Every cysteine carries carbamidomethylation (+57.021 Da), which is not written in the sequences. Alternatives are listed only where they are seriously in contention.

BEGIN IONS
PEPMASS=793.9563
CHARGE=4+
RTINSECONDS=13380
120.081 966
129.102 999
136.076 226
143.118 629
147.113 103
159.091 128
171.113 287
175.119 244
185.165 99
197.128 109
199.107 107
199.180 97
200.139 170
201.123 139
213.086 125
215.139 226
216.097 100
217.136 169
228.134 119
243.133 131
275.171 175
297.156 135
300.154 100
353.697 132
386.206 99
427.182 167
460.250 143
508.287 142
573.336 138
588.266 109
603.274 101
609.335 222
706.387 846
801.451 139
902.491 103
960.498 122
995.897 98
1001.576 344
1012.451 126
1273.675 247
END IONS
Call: AVELLRKCLEELQKRFILNLPTFSVR [about even]
Fragment matches:
mz,ion
120.081,immonium F
143.118,a2+
171.113,b2+
175.119,y1+
199.107,internal-PT
200.139,internal-LN-CO
215.139,internal-EL-CO
228.134,internal-LN
243.133,internal-EL
300.154,b3+
353.697,y6++
508.287,y4+
609.335,y5+
706.387,y6+
1001.576,y24+++

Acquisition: Sample origin: Homo sapiens. Digested with trypsin. The experiment used HCD for fragmentation.